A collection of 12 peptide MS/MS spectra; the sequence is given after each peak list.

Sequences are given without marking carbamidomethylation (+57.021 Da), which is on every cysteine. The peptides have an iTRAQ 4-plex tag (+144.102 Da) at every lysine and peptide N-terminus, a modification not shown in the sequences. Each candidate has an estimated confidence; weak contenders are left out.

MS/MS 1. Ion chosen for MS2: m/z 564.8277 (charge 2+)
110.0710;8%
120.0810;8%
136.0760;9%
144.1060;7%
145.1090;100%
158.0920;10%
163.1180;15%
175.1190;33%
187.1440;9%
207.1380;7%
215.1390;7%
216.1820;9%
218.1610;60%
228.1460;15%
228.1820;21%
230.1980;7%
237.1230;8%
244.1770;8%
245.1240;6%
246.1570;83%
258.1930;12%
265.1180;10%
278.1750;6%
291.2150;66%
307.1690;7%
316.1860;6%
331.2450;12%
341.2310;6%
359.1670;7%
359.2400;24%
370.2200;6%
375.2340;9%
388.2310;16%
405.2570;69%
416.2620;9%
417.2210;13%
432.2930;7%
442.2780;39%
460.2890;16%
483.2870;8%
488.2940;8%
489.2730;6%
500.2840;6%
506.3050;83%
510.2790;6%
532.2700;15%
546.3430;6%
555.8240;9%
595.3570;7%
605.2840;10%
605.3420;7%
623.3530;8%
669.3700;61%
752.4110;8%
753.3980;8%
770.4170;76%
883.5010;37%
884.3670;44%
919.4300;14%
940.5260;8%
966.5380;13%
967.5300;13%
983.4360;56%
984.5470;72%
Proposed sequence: TITYTNK
Reliability: 0.99
Precursor error: -1.9 ppm
From protein: Bestrophin-1 (Best1, O88870)
Neutral mass: 1127.641 Da
Annotated peaks: [(136.0760, "immonium Y"), (145.1090, "whole tag"), (187.1440, "int IT-CO"), (215.1390, "int IT"), (218.1610, "a1"), (237.1230, "int TY-CO"), (246.1570, "b1"), (265.1180, "int TY"), (291.2150, "y1"), (331.2450, "a2"), (341.2310, "b2-H2O"), (359.2400, "b2"), (388.2310, "y2-NH3"), (405.2570, "y2"), (432.2930, "a3"), (442.2780, "b3-H2O"), (460.2890, "b3"), (488.2940, "y3-H2O"), (506.3050, "y3"), (555.8240, "prec-H2O(2+)"), (595.3570, "a4"), (605.3420, "b4-H2O"), (623.3530, "b4"), (669.3700, "y4"), (752.4110, "y5-H2O"), (770.4170, "y5"), (883.5010, "y6")]

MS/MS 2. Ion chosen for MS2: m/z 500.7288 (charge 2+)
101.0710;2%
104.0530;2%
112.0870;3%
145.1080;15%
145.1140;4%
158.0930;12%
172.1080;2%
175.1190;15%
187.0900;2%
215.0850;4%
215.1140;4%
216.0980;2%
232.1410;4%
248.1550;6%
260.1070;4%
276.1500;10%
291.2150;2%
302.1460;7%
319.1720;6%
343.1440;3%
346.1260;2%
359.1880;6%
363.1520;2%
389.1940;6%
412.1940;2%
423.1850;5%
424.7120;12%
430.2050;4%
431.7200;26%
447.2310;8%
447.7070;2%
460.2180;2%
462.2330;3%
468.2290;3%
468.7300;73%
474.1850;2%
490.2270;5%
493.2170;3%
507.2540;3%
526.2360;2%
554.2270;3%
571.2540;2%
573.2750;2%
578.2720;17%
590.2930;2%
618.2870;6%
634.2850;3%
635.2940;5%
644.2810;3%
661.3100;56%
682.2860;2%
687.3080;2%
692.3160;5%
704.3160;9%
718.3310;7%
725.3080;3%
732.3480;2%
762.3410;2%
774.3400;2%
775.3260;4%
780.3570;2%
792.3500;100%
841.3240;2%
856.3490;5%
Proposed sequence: MM(+15.99)MQSGR
Reliability: 0.99
Precursor error: +0.9 ppm
Neutral mass: 999.443 Da
Annotated peaks: [(101.0710, "immonium Q"), (104.0530, "immonium M"), (112.0870, "immonium R-NH3"), (145.1080, "whole tag"), (158.0930, "y1-NH3"), (175.1190, "y1"), (215.1140, "y2-NH3"), (232.1410, "y2"), (248.1550, "a1"), (276.1500, "b1"), (302.1460, "y3-NH3"), (319.1720, "y3"), (359.1880, "b2-CH4SO"), (423.1850, "b2"), (430.2050, "y4-NH3"), (447.2310, "y4"), (468.7300, "prec-CH4SO(2+)"), (490.2270, "b3-CH4SO"), (526.2360, "a3"), (554.2270, "b3"), (578.2720, "y5"), (618.2870, "b4-CH4SO"), (661.3100, "y6-CH4SO"), (682.2860, "b4"), (725.3080, "y6"), (762.3410, "b6-CH4SO")]

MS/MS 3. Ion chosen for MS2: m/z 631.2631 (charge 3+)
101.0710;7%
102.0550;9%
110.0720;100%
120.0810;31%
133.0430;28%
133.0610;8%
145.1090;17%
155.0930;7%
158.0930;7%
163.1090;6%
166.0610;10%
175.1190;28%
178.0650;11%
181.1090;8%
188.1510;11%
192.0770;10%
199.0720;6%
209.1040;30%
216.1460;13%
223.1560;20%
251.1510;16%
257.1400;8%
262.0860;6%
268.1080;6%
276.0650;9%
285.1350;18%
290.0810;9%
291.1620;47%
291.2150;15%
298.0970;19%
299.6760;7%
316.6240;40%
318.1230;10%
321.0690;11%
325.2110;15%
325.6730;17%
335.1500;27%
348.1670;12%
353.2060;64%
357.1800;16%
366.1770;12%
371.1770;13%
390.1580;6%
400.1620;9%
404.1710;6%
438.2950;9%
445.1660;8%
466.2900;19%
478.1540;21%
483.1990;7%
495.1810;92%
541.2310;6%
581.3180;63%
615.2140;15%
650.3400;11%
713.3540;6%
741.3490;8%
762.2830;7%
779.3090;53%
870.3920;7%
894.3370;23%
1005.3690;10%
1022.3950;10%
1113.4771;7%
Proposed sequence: AHLDCEQDFHCCR
Reliability: 0.99
Precursor error: -0.4 ppm
From protein: WAP four-disulfide core domain 16 (Wfdc16, A2A5H4)
Neutral mass: 1890.767 Da
Annotated peaks: [(101.0710, "immonium Q"), (102.0550, "immonium E"), (110.0720, "immonium H"), (120.0810, "immonium F"), (133.0430, "immonium C(cam)"), (145.1090, "whole tag"), (158.0930, "y1-NH3"), (175.1190, "y1"), (188.1510, "a1"), (216.1460, "b1"), (223.1560, "int HL-CO"), (251.1510, "int HL"), (257.1400, "int FH-CO"), (262.0860, "int CE-CO"), (276.0650, "int DC"), (285.1350, "int FH"), (290.0810, "int CE"), (291.1620, "b4(2+)"), (298.0970, "int HC"), (316.6240, "y4(2+)"), (318.1230, "y2-NH3"), (321.0690, "int CC"), (325.2110, "a2"), (335.1500, "y2"), (353.2060, "b2"), (366.1770, "int HLD"), (371.1770, "b5(2+)"), (390.1580, "y5(2+)"), (400.1620, "int DFH"), (438.2950, "a3"), (445.1660, "int FHC"), (466.2900, "b3"), (478.1540, "y3-NH3"), (495.1810, "y3"), (581.3180, "b4"), (615.2140, "y4-NH3"), (713.3540, "a5"), (741.3490, "b5"), (762.2830, "y5-NH3"), (779.3090, "y5"), (870.3920, "b6"), (894.3370, "y6"), (1005.3690, "y7-NH3"), (1022.3950, "y7"), (1113.4771, "b8")]

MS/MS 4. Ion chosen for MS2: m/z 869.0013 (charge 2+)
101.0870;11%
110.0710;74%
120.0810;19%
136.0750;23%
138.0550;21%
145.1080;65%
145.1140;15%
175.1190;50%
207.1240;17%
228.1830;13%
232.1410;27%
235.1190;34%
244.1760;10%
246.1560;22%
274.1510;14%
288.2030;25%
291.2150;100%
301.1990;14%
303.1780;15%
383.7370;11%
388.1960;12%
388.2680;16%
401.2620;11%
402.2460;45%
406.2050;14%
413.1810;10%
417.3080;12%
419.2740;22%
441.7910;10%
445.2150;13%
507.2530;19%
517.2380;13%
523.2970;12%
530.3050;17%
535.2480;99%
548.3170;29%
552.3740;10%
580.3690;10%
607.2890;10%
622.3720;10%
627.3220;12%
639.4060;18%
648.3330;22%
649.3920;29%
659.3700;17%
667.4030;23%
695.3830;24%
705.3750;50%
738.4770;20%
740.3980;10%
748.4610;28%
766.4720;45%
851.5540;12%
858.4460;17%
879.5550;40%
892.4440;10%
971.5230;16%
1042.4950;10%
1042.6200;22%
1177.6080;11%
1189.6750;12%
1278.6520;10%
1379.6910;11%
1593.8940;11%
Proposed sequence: KYSVLYFEQK
Reliability: 0.99
Precursor error: +0.4 ppm
Neutral mass: 1735.988 Da
Annotated peaks: [(120.0810, "immonium F"), (136.0750, "immonium Y"), (145.1080, "whole tag"), (291.2150, "y1"), (401.2620, "y2-H2O"), (402.2460, "y2-NH3"), (417.3080, "b1"), (419.2740, "y2"), (530.3050, "y3-H2O"), (548.3170, "y3"), (552.3740, "a2"), (580.3690, "b2"), (639.4060, "a3"), (649.3920, "b3-H2O"), (667.4030, "b3"), (695.3830, "y4"), (738.4770, "a4"), (748.4610, "b4-H2O"), (766.4720, "b4"), (851.5540, "a5"), (858.4460, "y5"), (879.5550, "b5"), (971.5230, "y6"), (1042.6200, "b6"), (1189.6750, "b7")]

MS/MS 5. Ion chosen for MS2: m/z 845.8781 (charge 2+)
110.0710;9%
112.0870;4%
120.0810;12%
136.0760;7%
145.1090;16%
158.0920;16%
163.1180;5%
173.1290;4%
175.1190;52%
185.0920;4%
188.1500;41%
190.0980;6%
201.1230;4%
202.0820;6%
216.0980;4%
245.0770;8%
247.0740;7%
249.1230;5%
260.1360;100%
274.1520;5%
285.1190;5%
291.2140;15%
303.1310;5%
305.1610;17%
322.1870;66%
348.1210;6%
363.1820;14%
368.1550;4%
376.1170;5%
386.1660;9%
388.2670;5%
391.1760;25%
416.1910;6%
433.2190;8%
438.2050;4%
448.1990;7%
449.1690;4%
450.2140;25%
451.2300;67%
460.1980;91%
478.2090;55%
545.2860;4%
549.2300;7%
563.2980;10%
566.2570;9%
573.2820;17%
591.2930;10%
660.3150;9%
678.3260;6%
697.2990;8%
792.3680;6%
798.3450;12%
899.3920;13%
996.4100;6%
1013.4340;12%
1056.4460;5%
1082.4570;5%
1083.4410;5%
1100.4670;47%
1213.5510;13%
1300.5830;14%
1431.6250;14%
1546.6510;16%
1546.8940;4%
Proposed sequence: DMSISNTTMDEFR
Reliability: 0.99
Precursor error: -2.6 ppm
Neutral mass: 1689.742 Da
Annotated peaks: [(112.0870, "immonium R-NH3"), (120.0810, "immonium F"), (145.1090, "whole tag"), (158.0920, "y1-NH3"), (173.1290, "int SI-CO"), (175.1190, "y1"), (201.1230, "int SI"), (202.0820, "int SN"), (216.0980, "int NT"), (245.0770, "int DE"), (247.0740, "int MD"), (260.1360, "b1"), (285.1190, "int SNT-H2O"), (303.1310, "int SNT"), (305.1610, "y2-NH3"), (322.1870, "y2"), (348.1210, "int TMD"), (363.1820, "a2"), (376.1170, "int MDE"), (391.1760, "b2"), (433.2190, "y3-H2O"), (449.1690, "int TTMD"), (450.2140, "a3"), (451.2300, "y3"), (460.1980, "b3-H2O"), (478.2090, "b3"), (549.2300, "y4-NH3"), (563.2980, "a4"), (566.2570, "y4"), (573.2820, "b4-H2O"), (591.2930, "b4"), (660.3150, "b5-H2O"), (678.3260, "b5"), (697.2990, "y5"), (792.3680, "b6"), (798.3450, "y6"), (899.3920, "y7"), (996.4100, "y8-NH3"), (1013.4340, "y8"), (1082.4570, "y9-H2O"), (1083.4410, "y9-NH3"), (1100.4670, "y9"), (1213.5510, "y10"), (1300.5830, "y11"), (1431.6250, "y12")]

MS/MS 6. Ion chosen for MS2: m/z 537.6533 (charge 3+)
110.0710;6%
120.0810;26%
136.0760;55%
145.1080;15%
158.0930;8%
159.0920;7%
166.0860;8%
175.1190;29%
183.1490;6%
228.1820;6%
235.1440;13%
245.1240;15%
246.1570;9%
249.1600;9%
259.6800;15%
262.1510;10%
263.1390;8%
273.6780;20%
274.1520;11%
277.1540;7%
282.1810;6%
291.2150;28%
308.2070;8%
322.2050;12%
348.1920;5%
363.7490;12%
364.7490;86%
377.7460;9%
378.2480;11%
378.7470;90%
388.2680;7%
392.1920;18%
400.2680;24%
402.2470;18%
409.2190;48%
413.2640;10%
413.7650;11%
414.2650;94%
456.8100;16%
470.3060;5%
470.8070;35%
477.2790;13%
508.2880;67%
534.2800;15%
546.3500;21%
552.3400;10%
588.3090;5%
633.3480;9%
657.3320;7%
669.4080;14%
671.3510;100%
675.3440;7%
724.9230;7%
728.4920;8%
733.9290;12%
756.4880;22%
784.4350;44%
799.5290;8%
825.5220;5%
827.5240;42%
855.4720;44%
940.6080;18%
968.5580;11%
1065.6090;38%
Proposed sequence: EKPLALYVFSR
Reliability: 0.99
Precursor error: -3.4 ppm
Neutral mass: 1609.938 Da
Annotated peaks: [(120.0810, "immonium F"), (136.0760, "immonium Y"), (145.1080, "whole tag"), (158.0930, "y1-NH3"), (175.1190, "y1"), (235.1440, "int YV-CO"), (245.1240, "y2-NH3"), (246.1570, "a1"), (249.1600, "int LY-CO"), (262.1510, "y2"), (263.1390, "int YV"), (273.6780, "b2(2+)"), (274.1520, "b1"), (277.1540, "int LY"), (282.1810, "int PLA"), (322.2050, "b3(2+)"), (348.1920, "int ALY"), (378.7470, "b4(2+)"), (392.1920, "y3-NH3"), (409.2190, "y3"), (414.2650, "b5(2+)"), (470.8070, "b6(2+)"), (508.2880, "y4"), (546.3500, "b2"), (552.3400, "b7(2+)"), (669.4080, "y10(2+)"), (671.3510, "y5"), (728.4920, "a4"), (756.4880, "b4"), (784.4350, "y6"), (799.5290, "a5"), (827.5240, "b5"), (855.4720, "y7"), (940.6080, "b6"), (968.5580, "y8"), (1065.6090, "y9")]

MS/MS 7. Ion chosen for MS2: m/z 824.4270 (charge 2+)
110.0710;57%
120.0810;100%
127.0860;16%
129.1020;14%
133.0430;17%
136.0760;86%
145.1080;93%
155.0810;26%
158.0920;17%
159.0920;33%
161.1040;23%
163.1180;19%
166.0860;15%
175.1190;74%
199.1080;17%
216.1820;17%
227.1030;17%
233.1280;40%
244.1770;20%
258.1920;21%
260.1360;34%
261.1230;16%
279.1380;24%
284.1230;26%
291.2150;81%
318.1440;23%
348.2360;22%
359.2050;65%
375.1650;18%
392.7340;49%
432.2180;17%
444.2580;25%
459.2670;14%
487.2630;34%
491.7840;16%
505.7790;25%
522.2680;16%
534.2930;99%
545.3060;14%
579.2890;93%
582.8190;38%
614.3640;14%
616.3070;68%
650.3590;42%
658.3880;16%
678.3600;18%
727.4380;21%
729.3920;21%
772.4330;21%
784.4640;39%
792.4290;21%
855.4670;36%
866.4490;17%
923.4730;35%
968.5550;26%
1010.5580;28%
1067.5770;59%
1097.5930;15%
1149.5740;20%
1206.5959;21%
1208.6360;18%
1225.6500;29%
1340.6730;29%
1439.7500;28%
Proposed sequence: VDQEIM(+15.99)NIIQER
Reliability: 0.99
Precursor error: -1.5 ppm
From protein: NADH dehydrogenase [ubiquinone] 1 beta subcomplex subunit 10 (Ndufb10, Q9DCS9)
Neutral mass: 1646.839 Da
Annotated peaks: [(145.1080, "whole tag"), (158.0920, "y1-NH3"), (175.1190, "y1"), (216.1820, "a1"), (244.1770, "b1"), (359.2050, "b2"), (432.2180, "y3"), (459.2670, "a3"), (487.2630, "b3"), (545.3060, "y4"), (616.3070, "b4"), (658.3880, "y5"), (729.3920, "b5"), (772.4330, "y6"), (792.4290, "prec-CH4SO(2+)"), (855.4670, "y7-CH4SO"), (968.5550, "y8-CH4SO"), (1097.5930, "y9-CH4SO"), (1225.6500, "y10-CH4SO"), (1340.6730, "y11-CH4SO")]

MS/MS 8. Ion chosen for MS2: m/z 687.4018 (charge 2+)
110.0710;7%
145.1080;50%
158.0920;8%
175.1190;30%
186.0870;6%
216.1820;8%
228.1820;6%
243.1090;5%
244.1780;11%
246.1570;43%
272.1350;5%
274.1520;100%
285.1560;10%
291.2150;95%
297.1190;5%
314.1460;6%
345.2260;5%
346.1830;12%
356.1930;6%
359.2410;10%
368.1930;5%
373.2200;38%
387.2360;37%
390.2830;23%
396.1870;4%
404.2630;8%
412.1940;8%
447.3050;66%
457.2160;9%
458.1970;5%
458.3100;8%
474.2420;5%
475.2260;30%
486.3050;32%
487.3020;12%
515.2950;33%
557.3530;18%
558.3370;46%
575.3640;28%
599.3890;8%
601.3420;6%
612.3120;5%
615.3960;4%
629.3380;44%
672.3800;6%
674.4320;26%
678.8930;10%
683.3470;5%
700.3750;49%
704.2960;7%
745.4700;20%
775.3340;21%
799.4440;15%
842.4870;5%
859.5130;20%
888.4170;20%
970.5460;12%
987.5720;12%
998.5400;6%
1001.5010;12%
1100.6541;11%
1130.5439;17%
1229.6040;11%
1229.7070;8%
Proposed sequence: EIQNAVQGVK
Reliability: 0.99
Precursor error: -2.0 ppm
From protein: Clusterin (Clu, Q06890)
Neutral mass: 1372.789 Da
Annotated peaks: [(145.1080, "whole tag"), (158.0920, "int NA-CO"), (186.0870, "int NA"), (243.1090, "int QN"), (246.1570, "a1"), (274.1520, "b1"), (285.1560, "int NAV"), (291.2150, "y1"), (314.1460, "int QNA"), (356.1930, "int IQN"), (359.2410, "a2"), (387.2360, "b2"), (390.2830, "y2"), (447.3050, "y3"), (487.3020, "a3"), (515.2950, "b3"), (557.3530, "y4-H2O"), (558.3370, "y4-NH3"), (575.3640, "y4"), (601.3420, "a4"), (612.3120, "b4-NH3"), (629.3380, "b4"), (672.3800, "a5"), (674.4320, "y5"), (678.8930, "prec-NH3(2+)"), (683.3470, "b5-NH3"), (700.3750, "b5"), (745.4700, "y6"), (799.4440, "b6"), (842.4870, "y7-NH3"), (859.5130, "y7"), (970.5460, "y8-NH3"), (987.5720, "y8"), (1100.6541, "y9")]

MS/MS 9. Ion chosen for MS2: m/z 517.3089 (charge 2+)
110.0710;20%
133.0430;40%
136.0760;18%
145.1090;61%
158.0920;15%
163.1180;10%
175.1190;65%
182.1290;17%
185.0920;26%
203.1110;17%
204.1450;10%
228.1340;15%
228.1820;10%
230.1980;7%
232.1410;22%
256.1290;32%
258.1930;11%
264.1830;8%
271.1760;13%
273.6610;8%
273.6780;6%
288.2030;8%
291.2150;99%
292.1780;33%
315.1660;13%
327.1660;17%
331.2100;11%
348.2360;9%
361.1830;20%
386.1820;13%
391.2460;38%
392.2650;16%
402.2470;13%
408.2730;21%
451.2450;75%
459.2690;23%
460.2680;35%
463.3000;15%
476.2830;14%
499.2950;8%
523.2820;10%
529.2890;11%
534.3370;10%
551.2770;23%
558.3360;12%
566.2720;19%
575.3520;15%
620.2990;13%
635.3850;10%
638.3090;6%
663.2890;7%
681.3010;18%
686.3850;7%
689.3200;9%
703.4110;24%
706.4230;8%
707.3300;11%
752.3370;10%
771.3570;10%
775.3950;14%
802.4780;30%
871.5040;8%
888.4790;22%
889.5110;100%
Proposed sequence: SVQVSTLR
Reliability: 0.99
Precursor error: -1.6 ppm
From protein: Actin-related protein 2/3 complex subunit 1A (Arpc1a, Q9R0Q6)
Neutral mass: 1032.603 Da
Annotated peaks: [(145.1090, "whole tag"), (158.0920, "y1-NH3"), (175.1190, "y1"), (204.1450, "a1"), (232.1410, "b1"), (271.1760, "y2-NH3"), (288.2030, "y2"), (315.1660, "int QVS"), (331.2100, "b2"), (459.2690, "b3"), (476.2830, "y4"), (558.3360, "b4"), (575.3520, "y5"), (686.3850, "y6-NH3"), (703.4110, "y6"), (802.4780, "y7")]

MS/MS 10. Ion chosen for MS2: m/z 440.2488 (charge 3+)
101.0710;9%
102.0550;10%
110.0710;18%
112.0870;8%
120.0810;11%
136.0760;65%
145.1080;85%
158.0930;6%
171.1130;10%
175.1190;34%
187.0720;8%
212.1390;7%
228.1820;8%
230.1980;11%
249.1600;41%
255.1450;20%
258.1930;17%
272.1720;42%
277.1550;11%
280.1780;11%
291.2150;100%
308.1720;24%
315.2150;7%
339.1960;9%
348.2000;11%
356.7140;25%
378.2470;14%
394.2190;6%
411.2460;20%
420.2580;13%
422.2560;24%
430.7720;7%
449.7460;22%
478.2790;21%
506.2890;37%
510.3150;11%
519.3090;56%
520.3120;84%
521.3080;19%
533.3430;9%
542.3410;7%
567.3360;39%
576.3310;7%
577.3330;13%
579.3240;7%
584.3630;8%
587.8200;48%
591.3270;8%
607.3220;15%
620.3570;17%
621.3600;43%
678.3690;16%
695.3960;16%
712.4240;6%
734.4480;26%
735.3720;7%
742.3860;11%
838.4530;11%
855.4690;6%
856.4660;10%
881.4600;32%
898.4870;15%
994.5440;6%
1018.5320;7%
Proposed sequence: YLGEQGVRPR
Reliability: 0.99
Precursor error: -2.2 ppm
From protein: Phosphoethanolamine/phosphocholine phosphatase (Phospho1, Q8R2H9)
Neutral mass: 1317.725 Da
Annotated peaks: [(101.0710, "immonium Q"), (102.0550, "immonium E"), (112.0870, "immonium R-NH3"), (136.0760, "immonium Y"), (145.1080, "whole tag"), (158.0930, "y1-NH3"), (175.1190, "y1"), (255.1450, "y2-NH3"), (272.1720, "y2"), (280.1780, "a1"), (308.1720, "b1"), (348.2000, "y6-NH3(2+)"), (356.7140, "y6(2+)"), (411.2460, "y3-NH3"), (449.7460, "y8(2+)"), (478.2790, "b3"), (506.2890, "y9(2+)"), (510.3150, "y4-NH3"), (567.3360, "y5-NH3"), (579.3240, "a4"), (584.3630, "y5"), (607.3220, "b4"), (695.3960, "y6-NH3"), (712.4240, "y6"), (881.4600, "y8-NH3"), (898.4870, "y8"), (994.5440, "y9-NH3")]

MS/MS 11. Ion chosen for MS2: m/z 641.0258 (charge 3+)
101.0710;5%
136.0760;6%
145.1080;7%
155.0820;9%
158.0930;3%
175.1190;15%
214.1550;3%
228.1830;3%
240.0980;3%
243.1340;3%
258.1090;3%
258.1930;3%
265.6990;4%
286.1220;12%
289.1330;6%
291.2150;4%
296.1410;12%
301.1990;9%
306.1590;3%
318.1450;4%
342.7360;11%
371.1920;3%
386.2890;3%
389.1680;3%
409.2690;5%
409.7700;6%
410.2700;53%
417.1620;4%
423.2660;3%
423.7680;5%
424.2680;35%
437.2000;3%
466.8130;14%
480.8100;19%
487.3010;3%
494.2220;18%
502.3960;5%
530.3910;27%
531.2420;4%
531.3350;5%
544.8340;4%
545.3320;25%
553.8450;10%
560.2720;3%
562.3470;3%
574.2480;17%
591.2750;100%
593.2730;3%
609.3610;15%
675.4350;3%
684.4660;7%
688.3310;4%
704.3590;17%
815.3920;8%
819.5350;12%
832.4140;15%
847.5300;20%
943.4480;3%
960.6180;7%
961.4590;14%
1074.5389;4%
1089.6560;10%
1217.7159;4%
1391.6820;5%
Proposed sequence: LKPGYLEQLPGMMR
Reliability: 0.99
Precursor error: -0.7 ppm
From protein: Glutathione S-transferase Mu 7 (Gstm7, Q80W21)
Neutral mass: 1920.056 Da
Annotated peaks: [(101.0710, "immonium Q"), (136.0760, "immonium Y"), (145.1080, "whole tag"), (155.0820, "int PG"), (158.0930, "y1-NH3"), (175.1190, "y1"), (240.0980, "int EQ-H2O"), (243.1340, "int LE"), (258.1090, "int EQ"), (258.1930, "b1"), (265.6990, "b2(2+)"), (286.1220, "int PGM"), (289.1330, "y2-NH3"), (296.1410, "y5(2+)"), (306.1590, "y2"), (318.1450, "int PGY"), (342.7360, "b4(2+)"), (371.1920, "int LEQ"), (417.1620, "int PGMM"), (424.2680, "b5(2+)"), (437.2000, "y3"), (480.8100, "b6(2+)"), (494.2220, "y4"), (502.3960, "a2"), (530.3910, "b2"), (545.3320, "b7(2+)"), (560.2720, "int PGYLE"), (574.2480, "y5-NH3"), (591.2750, "y5"), (609.3610, "b8(2+)"), (684.4660, "b4"), (688.3310, "int PGYLEQ"), (704.3590, "y6"), (815.3920, "y7-NH3"), (819.5350, "a5"), (832.4140, "y7"), (847.5300, "b5"), (943.4480, "y8-H2O"), (960.6180, "b6"), (961.4590, "y8"), (1074.5389, "y9"), (1089.6560, "b7"), (1217.7159, "b8"), (1391.6820, "y12")]

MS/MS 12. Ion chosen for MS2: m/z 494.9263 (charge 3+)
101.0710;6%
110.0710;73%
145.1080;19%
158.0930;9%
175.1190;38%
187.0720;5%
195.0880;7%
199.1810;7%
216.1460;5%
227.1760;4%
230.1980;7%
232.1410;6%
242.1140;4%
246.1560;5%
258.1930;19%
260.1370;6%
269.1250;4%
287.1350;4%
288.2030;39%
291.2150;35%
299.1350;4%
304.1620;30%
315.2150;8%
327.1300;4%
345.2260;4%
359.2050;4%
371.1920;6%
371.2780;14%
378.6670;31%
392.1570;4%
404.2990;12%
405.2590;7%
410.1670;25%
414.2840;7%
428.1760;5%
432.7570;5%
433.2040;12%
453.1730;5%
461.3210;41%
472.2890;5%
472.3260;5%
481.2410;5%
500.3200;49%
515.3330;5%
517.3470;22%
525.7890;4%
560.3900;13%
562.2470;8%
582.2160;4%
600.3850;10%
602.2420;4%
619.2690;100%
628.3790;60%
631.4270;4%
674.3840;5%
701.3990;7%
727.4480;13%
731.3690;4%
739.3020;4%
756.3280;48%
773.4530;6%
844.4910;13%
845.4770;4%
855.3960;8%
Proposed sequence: LLEQVHGEEER
Reliability: 0.99
Precursor error: -1.7 ppm
From protein: B box and SPRY domain-containing protein (Bspry, Q80YW5)
Neutral mass: 1481.757 Da
Annotated peaks: [(101.0710, "immonium Q"), (110.0710, "immonium H"), (145.1080, "whole tag"), (158.0930, "y1-NH3"), (175.1190, "y1"), (187.0720, "int GE"), (195.0880, "int HG"), (230.1980, "a1"), (258.1930, "b1"), (287.1350, "y2-NH3"), (304.1620, "y2"), (371.1920, "int LEQ"), (371.2780, "b2"), (378.6670, "y6(2+)"), (432.7570, "b6(2+)"), (433.2040, "y3"), (453.1730, "int HGEE"), (472.3260, "a3"), (500.3200, "b3"), (525.7890, "b8(2+)"), (562.2470, "y4"), (600.3850, "a4"), (602.2420, "y5-NH3"), (619.2690, "y5"), (628.3790, "b4"), (727.4480, "b5"), (739.3020, "y6-NH3"), (756.3280, "y6"), (855.3960, "y7")]

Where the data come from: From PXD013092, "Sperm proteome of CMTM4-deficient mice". Species: Mus musculus. Experimental condition: material: sperm; itraq mix: Cmtm4 knockout and wild type. The proteins underwent trypsin digestion. The data come from Q Exactive.